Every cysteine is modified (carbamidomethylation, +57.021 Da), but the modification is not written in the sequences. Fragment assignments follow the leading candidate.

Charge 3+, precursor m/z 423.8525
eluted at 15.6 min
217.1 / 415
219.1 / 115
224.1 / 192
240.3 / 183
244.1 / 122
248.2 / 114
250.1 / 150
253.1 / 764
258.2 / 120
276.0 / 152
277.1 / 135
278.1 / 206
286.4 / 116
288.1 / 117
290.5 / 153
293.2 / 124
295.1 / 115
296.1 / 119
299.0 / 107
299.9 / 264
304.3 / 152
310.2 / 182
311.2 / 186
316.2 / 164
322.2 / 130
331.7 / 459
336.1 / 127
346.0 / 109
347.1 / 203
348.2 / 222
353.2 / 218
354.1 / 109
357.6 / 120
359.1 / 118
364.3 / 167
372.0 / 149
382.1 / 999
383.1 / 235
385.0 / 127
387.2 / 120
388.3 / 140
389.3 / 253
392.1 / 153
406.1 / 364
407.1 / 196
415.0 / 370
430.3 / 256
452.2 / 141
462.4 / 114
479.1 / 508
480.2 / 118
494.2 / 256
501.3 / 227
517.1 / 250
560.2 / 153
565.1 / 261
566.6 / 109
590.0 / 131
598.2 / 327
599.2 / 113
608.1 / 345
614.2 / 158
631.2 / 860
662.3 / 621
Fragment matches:
b2: 253.1
y2: 276.0
y6²⁺: 331.7
y3: 347.1
b6²⁺: 353.2
b3: 382.1
b3 isotope: 383.1
b8²⁺: 462.4
b4: 479.1
b4 isotope: 480.2
y4: 494.2
y5: 565.1
b5: 608.1
y6: 662.3
Candidate sequences:
1. DHEPEPAM[Oxidation]AEK | 0.99
Modified residues: oxidation on M8
Precursor mass error: +1.1 ppm
Intensity explained: 36%
Cleavages seen: 8 of 10
Protein match: Dipeptide-binding protein DppE (dppE, P26906)
Taxon: Bacillus subtilis
Measured neutral mass: 1268.536 Da

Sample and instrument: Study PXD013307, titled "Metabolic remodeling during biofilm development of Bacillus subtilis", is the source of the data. Sample from Bacillus subtilis subsp. subtilis NCIB 3610 = ATCC 6051 = DSM 10. The sample: strain: NCIB 3610; material: pellicle biofilm cells; time: 32 h. The digesting enzyme was trypsin. Fragmentation type: HCD. The fragment scans are low resolution (about ±0.5 m/z).